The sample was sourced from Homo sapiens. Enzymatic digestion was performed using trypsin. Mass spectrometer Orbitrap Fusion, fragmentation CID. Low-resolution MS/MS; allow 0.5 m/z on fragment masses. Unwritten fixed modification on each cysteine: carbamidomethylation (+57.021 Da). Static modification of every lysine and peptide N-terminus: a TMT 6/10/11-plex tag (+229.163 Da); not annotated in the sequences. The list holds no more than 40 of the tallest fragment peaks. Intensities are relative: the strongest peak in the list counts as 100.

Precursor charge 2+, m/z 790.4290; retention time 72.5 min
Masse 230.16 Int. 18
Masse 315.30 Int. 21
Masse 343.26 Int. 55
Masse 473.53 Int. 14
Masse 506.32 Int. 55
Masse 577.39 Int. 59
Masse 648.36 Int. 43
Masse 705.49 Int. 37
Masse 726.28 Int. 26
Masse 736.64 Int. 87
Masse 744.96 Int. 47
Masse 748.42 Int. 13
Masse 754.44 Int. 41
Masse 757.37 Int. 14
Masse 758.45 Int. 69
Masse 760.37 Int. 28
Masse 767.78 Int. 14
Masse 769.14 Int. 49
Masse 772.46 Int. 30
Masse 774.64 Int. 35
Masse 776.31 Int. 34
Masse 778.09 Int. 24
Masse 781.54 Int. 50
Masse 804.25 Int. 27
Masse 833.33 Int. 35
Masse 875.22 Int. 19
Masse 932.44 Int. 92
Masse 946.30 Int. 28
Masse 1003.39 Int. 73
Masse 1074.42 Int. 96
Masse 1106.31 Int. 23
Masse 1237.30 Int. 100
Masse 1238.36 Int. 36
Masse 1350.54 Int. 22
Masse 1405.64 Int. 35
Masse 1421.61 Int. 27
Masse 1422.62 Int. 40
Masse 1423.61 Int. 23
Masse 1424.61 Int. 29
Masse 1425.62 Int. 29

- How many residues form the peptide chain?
  Residue count: 13.

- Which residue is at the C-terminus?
  R, arginine.

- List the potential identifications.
  1. LYAAGAGLCVAER (confidence 99%)

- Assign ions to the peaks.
  315.30 [a1+], 343.26 [b1+], 506.32 [b2+], 577.39 [b3+], 648.36 [b4+], 705.49 [b5+], 748.42 [a6+], 758.45 [b6-H2O+], 776.31 [b6+], 781.54 [precursor-H2O++], 804.25 [y7+], 833.33 [b7+], 875.22 [y8+], 932.44 [y9+], 946.30 [b8+], 1003.39 [y10+], 1074.42 [y11+], 1106.31 [b9+], 1237.30 [y12+], 1238.36 [y12+ iso1], 1405.64 [b12+]

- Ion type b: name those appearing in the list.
  b1, b2, b3, b4, b5, b6, b7, b8, b9 and b12.

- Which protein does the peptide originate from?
  NF-kappa-B inhibitor beta (NFKBIB, Q15653), residues 113 to 125.

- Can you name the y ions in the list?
  y7, y8, y9, y10, y11 and y12.

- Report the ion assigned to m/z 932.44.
  Ion y9+ is the peak at m/z 932.44: the last 9 residues (GAGLCVAER), charge 1+.